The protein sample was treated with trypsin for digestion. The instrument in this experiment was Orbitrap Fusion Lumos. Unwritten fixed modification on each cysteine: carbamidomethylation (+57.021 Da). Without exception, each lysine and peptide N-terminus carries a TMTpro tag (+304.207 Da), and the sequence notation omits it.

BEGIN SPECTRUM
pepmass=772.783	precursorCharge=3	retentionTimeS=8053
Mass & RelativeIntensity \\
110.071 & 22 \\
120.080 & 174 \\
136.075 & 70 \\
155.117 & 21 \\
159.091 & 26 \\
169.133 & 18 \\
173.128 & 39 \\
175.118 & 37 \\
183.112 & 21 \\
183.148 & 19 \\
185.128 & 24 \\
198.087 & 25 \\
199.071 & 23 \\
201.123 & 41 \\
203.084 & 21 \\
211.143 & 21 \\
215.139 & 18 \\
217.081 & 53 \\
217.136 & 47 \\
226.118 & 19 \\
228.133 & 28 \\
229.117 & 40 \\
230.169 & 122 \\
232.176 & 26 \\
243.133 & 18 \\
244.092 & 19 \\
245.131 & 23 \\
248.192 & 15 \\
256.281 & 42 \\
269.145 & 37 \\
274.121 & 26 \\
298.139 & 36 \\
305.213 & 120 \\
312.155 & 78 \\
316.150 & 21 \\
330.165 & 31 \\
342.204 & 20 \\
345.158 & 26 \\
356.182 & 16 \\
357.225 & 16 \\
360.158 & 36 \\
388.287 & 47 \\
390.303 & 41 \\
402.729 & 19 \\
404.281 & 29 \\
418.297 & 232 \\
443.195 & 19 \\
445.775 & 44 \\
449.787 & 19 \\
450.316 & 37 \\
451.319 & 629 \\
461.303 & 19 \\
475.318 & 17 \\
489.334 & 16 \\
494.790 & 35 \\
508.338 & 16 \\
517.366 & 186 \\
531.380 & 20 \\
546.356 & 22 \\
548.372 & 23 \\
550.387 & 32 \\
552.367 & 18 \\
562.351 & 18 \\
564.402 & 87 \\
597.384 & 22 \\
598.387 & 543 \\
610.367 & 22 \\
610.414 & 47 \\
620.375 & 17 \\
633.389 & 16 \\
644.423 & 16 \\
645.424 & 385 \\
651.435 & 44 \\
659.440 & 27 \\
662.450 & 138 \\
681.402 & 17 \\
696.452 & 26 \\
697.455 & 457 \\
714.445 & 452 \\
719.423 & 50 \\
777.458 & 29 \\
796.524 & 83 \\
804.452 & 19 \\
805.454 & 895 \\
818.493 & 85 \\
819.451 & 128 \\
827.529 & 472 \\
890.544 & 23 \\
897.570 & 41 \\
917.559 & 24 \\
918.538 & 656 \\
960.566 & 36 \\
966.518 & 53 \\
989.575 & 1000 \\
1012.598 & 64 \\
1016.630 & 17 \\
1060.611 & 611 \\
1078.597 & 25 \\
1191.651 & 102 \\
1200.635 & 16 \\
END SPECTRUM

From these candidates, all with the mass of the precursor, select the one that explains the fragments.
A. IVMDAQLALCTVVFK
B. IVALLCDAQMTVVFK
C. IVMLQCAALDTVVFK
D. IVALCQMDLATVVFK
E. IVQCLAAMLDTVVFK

Best fit: E
Ion matches (b and y): 8 for A, 7 for B, 9 for C, 8 for D and 14 for E.

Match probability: 0.99
Fragment matches:
m/z 120.08: imm. F
m/z 173.13: internal-TV-CO
m/z 183.11: internal-TV-H2O
m/z 185.13: internal-LA
m/z 199.07: internal-DT-H2O
m/z 201.12: internal-TV
m/z 203.08: internal-AM
m/z 217.08: internal-DT
m/z 217.14: internal-ML-CO
m/z 228.13: internal-VQ
m/z 229.12: internal-LD
m/z 245.13: internal-ML
m/z 274.12: internal-CL
m/z 298.14: internal-DTV-H2O
m/z 305.21: whole tag
m/z 312.16: internal-LDT-H2O
m/z 316.15: internal-DTV
m/z 330.17: internal-LDT
m/z 345.16: internal-CLA
m/z 360.16: internal-MLD
m/z 390.30: a(1)
m/z 418.30: b(1)
m/z 451.32: y(1)
m/z 517.37: b(2)
m/z 598.39: y(2)
m/z 645.42: b(3)
m/z 697.46: y(3)
m/z 777.46: a(4)
m/z 796.52: y(4)
m/z 805.45: b(4)
m/z 890.54: a(5)
m/z 897.57: y(5)
m/z 918.54: b(5)
m/z 989.58: b(6)
m/z 1012.60: y(6)
m/z 1060.61: b(7)
m/z 1191.65: b(8)